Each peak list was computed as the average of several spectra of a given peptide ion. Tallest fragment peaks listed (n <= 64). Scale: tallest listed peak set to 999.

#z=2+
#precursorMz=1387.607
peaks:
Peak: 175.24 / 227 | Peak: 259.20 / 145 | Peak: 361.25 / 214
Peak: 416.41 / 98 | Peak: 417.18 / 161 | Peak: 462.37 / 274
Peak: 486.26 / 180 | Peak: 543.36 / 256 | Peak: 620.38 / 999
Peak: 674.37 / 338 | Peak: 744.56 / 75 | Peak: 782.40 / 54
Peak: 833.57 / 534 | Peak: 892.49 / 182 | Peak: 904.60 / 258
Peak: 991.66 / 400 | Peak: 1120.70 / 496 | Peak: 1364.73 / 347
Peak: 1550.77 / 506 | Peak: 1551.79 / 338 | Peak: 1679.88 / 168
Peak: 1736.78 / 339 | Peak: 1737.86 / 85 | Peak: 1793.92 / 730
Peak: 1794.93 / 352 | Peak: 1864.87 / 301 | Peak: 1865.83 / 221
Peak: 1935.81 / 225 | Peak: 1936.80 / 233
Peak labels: 175.24 -> y1; 361.25 -> y3; 462.37 -> y4; 620.38 -> y6; 833.57 -> y8; 904.60 -> y9; 991.66 -> y10; 1120.70 -> y11; 1364.73 -> y13; 1550.77 -> y15; 1679.88 -> y16; 1736.78 -> y17; 1793.92 -> y18; 1864.87 -> y19; 1935.81 -> y20; 259.20 -> b2-H2O; 417.18 -> b4-H2O; 674.37 -> b7-H2O; 892.49 -> b9-H2O; 1551.79 -> y15 13C; 1737.86 -> y17 13C; 1794.93 -> y18 13C; 1865.83 -> y19 13C; 1936.80 -> y20 13C
Rank 1: EM(+15.99)TGSGIFAAGGEGEEDESANVSATSVR
Assignment confidence: 99%
Mods: oxidation on M2 | Calculated monoisotopic mass: 2773.1985 Da | Backbone bonds with an ion: 15 of 27

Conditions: The sample was prepared from Zea mays. Peptide fragmentation: HCD. MS2 resolution: low (0.5 m/z tolerance).